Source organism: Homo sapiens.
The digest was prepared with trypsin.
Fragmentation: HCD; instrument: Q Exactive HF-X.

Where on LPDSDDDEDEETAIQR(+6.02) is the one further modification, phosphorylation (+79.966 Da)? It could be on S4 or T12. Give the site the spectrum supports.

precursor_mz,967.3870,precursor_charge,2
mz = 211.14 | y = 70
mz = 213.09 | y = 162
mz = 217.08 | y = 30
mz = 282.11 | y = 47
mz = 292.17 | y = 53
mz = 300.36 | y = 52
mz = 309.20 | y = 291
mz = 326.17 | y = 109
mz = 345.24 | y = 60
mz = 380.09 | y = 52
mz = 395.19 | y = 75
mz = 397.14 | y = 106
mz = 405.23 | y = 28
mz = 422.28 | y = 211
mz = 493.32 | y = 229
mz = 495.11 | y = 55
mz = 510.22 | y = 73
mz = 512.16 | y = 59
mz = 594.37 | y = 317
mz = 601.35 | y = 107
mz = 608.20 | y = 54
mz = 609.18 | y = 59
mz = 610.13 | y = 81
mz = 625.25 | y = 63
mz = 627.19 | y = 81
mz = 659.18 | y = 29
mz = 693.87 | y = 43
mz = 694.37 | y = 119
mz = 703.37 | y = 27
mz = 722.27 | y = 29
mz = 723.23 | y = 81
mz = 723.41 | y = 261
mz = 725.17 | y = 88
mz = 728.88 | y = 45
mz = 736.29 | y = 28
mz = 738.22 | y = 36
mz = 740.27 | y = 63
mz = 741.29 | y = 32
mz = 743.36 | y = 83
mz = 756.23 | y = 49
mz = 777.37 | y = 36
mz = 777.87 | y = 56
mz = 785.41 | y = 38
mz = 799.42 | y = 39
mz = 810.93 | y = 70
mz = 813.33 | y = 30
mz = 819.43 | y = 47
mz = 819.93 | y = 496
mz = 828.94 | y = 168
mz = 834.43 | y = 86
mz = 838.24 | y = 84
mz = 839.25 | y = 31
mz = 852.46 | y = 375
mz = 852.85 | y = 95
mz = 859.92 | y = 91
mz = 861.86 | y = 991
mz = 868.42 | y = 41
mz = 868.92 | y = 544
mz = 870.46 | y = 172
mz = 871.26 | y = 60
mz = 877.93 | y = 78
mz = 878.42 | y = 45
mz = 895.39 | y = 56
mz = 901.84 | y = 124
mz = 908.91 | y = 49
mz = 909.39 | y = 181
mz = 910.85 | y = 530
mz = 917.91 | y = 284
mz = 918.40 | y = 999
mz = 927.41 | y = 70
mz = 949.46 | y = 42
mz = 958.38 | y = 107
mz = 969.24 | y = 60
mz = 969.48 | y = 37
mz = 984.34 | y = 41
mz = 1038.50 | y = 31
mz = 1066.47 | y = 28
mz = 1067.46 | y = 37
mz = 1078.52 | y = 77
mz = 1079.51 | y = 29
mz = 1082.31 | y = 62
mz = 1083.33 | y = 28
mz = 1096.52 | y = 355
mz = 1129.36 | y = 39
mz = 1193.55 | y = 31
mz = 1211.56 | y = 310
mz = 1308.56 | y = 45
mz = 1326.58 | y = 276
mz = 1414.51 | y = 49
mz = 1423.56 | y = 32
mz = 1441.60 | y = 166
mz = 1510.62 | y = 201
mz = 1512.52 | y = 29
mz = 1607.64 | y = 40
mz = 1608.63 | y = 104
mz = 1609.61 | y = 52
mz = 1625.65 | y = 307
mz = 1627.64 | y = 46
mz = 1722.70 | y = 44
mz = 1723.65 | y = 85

Modification site S4, peptide LPDS(+79.97)DDDEDEETAIQR(+6.02). y(5) at 594.37, y(7) at 852.46 and y(9) at 1096.52 can be explained by S4 but not by T12.

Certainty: firm
Peaks accounted for:
y(2) 309.20
y(3) 422.28
y(4) 493.32
y(5) 594.37
y(6) 723.41
y(7) 852.46
y(9) 1096.52
y(10) 1211.56
y(11) 1326.58
y(12) 1441.60
y(13) 1608.63
y(14) 1723.65
y(15)^2 910.85
b(2) 211.14
b(3) 326.17
b(5) 608.20
b(6) 723.23
b(9) 1082.31
b(13) 1512.52
y(2)-NH3 292.17
y(8)-H2O 949.46
y(9)-H2O 1078.52
y(9)-NH3 1079.51
y(10)-H2O 1193.55
y(11)-H2O 1308.56
y(13)-H3PO4 1510.62
y(14)-H3PO4 1625.65
y(14)-H3PO4^2 813.33
y(15)-H3PO4 1722.70
y(15)-H3PO4^2 861.86
y(15)-H2O^2 901.84
b(4)-H3PO4 395.19
b(5)-H3PO4 510.22
b(6)-H3PO4 625.25
b(7)-H3PO4 740.27
b(9)-H3PO4 984.34
b(13)-H3PO4 1414.51
p-H3PO4^2 918.40
p-H2O^2 958.38
int. PD 213.09
int. PDS(+79.97) 380.09
int. PDS(+79.97)D 495.11
int. PDS(+79.97)DDD 725.17